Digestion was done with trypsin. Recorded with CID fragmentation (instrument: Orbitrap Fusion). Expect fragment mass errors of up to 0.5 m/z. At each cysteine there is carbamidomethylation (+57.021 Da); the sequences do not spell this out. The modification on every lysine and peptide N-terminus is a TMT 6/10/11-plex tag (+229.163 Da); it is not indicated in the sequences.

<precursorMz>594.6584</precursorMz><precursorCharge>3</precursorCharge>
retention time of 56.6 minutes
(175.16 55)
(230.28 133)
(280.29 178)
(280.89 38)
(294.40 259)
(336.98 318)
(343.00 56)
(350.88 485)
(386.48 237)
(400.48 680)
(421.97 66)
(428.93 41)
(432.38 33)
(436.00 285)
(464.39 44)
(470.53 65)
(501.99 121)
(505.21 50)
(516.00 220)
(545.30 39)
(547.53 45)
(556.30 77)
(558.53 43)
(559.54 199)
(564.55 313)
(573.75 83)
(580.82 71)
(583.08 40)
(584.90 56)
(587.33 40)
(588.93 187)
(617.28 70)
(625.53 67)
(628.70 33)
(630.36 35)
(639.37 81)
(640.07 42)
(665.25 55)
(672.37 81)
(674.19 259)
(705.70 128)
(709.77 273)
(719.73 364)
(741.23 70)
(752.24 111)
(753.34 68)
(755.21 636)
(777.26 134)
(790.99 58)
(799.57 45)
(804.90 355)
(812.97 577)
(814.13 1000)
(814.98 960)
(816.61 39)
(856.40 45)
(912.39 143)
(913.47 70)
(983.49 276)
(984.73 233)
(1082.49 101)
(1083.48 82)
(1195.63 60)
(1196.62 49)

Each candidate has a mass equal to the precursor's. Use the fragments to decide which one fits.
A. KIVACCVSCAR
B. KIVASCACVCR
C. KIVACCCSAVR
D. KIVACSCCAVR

It's D: KIVACSCCAVR. Ion matches (b and y): 14 for A, 14 for B, 17 for C and 20 for D.

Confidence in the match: very strong, 99%
Fragment annotation: 400.48 -> b3 2+, 755.21 -> b9 2+, 350.88 -> b2 2+, 719.73 -> b8 2+, 804.90 -> b10 2+, 436.00 -> b4 2+, 983.49 -> y8, 294.40 -> b1 2+, 516.00 -> b5 2+, 559.54 -> b6 2+ or a1, 588.93 -> precursor-H2O 3+, 912.39 -> y7, 752.24 -> y6, 1082.49 -> y9, 1083.48 -> y9 M+1, 672.37 -> a2, 639.37 -> b7 2+, 913.47 -> y7 M+1, 753.34 -> y6 M+1, 1195.63 -> y10, 665.25 -> y5, 175.16 -> y1, 505.21 -> y4, 1196.62 -> y10 M+1, 799.57 -> b3, 587.33 -> b1, 630.36 -> b7-H2O 2+